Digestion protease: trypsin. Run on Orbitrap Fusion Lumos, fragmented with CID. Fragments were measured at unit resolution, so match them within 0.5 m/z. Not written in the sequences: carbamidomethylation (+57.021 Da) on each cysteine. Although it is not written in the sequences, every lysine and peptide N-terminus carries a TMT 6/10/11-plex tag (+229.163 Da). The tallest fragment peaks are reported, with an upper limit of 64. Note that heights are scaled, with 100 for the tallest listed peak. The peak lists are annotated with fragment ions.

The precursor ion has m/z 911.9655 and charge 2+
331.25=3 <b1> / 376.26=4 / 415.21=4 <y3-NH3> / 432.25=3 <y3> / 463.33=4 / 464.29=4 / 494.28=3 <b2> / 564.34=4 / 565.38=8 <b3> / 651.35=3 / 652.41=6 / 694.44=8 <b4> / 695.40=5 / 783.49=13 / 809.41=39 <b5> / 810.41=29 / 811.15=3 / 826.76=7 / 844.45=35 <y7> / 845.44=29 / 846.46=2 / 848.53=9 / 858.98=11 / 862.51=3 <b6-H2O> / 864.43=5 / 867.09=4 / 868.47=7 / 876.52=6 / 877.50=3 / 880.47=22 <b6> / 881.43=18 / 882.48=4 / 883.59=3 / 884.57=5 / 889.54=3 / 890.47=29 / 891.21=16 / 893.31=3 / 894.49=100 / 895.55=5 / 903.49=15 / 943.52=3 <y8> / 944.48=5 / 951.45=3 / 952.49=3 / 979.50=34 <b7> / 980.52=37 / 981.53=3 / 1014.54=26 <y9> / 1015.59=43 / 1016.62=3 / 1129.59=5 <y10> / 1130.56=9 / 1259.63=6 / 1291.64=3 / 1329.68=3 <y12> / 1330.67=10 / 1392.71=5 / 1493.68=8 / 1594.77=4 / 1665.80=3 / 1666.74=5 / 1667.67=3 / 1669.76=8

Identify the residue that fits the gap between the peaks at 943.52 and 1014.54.
The match is alanine (A): gap 71.02, residue mass 71.04.

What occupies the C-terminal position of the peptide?
R, that is, arginine.

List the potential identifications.
TYAEDAVPTLTPCR
Est. probability: 99%
Other contenders: n/a

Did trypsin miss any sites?
No missed cleavages.